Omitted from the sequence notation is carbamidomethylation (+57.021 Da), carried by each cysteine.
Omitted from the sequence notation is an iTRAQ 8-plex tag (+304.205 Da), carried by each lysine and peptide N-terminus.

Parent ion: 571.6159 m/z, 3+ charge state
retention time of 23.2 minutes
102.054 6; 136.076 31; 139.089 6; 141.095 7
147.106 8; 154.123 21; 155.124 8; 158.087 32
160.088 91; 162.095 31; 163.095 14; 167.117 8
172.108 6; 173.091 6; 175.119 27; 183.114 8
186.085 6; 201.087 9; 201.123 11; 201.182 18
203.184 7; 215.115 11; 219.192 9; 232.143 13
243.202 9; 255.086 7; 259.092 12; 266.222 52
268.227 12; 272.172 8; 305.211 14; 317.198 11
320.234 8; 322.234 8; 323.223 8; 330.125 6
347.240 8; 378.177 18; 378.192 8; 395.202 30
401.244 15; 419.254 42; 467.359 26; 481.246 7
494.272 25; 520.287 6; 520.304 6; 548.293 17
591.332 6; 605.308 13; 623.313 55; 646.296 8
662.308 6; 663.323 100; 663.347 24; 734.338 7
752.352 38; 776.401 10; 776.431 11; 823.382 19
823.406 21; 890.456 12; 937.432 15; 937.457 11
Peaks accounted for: 175.119 y(1) | 232.143 y(2) | 395.202 y(3) | 494.272 y(4) | 623.313 y(5) | 752.352 y(6) | 823.406 y(7) | 937.432 y(8) | 419.254 b(1) | 548.293 b(2) | 663.323 b(3) | 776.401 b(4) | 890.456 b(5) | 215.115 y(2)-NH3 | 378.177 y(3)-NH3 | 605.308 y(5)-H2O | 734.338 y(6)-H2O | 646.296 b(3)-NH3 | 520.304 a(2) | 173.091 internal-AE-CO | 186.085 internal-NA | 201.087 internal-AE | 259.092 internal-EE | 102.054 imm(E) | 136.076 imm(Y) | 305.211 tag ion
Match: NEDLNAEEVYGR, secure
Modified residues: only the fixed ones | Formula: C65[13C]7H113N20[15N]O27 | Mass error: -3.6 ppm | Intensity explained: 50% | Bonds covered: 11 of 11 | Protein's organism: Mus musculus

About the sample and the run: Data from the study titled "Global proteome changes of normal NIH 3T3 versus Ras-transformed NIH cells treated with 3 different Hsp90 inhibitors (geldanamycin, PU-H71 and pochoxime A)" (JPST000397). Species of origin: Mus musculus. Sample conditions: material: cultured fibroblast cells; time: 24 h treatment; medium: DMEM with 10% fetal bovine serum; mixed in run: normal NIH-3T3 and Ras-transformed NIH-3T3 cells treated with vehicle (DMSO), geldanamycin, PU-H71 or pochoxime A. Proteins were cut into peptides with trypsin. The instrument used was TripleTOF 5600.